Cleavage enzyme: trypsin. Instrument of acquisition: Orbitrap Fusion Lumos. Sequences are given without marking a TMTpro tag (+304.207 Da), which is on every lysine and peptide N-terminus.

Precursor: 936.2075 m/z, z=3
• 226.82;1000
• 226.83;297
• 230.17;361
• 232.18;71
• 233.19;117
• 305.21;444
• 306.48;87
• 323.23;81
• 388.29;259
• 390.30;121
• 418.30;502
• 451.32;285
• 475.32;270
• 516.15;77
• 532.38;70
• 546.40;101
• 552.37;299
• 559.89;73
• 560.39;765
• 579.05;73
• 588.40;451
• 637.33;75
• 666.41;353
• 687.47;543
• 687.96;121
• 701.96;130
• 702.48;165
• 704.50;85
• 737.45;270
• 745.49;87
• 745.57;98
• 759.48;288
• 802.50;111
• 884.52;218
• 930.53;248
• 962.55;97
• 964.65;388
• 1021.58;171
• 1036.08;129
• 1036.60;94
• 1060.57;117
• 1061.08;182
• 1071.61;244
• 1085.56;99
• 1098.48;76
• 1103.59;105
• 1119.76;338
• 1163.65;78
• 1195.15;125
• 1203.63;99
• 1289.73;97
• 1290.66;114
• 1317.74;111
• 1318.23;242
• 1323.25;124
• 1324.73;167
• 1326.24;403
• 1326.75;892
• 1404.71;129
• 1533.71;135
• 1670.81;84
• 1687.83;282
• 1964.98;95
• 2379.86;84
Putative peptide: LGIVKPWNSTW(+31.99)FANTK
Reliability: highly likely, 90%
Chemical formula: C113[13C]21H207N25[15N]6O33; Monoisotopic mass: 2805.5999 Da; Intensity explained: 48%; Cleavages seen: 13 of 15; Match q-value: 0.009; Order taken from the database: P6-W7, T10-W11
Fragment assignments:
m/z 451.32: y1+
m/z 552.37: y2+
m/z 666.41: y3+
m/z 737.45: y4+
m/z 884.52: y5+
m/z 1203.63: y7+
m/z 1290.66: y8+
m/z 1404.71: y9+
m/z 1687.83: y11+
m/z 1060.57: y12++
m/z 1195.15: y15++
m/z 418.30: b1+
m/z 475.32: b2+
m/z 588.40: b3+
m/z 687.47: b4+
m/z 1119.76: b5+
m/z 560.39: b5++
m/z 701.96: b7++
m/z 802.50: b9++
m/z 1085.56: y6-NH3+
m/z 637.33: y8-NH3++
m/z 1670.81: y11-NH3+
m/z 390.30: a1+
m/z 930.53: p-NH3+++
m/z 532.38: internal-VK
m/z 305.21: intact tag
m/z 1061.08: y12++ iso1